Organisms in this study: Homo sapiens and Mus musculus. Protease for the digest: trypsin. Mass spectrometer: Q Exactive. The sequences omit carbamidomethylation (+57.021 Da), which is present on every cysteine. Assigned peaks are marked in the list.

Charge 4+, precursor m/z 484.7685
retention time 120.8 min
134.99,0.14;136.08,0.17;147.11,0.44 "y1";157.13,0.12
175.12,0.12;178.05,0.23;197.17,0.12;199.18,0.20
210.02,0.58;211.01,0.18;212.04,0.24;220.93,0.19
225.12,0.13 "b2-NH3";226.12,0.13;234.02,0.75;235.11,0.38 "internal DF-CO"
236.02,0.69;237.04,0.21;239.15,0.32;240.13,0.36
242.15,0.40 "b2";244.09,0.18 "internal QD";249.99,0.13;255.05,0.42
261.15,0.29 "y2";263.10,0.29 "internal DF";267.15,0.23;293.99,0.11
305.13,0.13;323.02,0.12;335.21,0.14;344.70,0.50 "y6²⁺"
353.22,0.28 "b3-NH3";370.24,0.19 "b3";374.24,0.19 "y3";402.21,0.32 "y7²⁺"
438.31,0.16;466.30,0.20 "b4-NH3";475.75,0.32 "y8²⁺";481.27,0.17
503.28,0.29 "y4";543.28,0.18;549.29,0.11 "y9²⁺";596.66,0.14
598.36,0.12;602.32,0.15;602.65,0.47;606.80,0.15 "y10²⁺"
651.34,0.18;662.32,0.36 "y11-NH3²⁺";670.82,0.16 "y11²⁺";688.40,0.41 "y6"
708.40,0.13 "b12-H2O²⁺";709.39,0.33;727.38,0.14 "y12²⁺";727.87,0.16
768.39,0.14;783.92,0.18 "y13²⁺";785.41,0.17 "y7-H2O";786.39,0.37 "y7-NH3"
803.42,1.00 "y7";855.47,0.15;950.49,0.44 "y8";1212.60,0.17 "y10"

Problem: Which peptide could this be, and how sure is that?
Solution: IQKLLQDFFN(+0.98)GKELNK (0.99)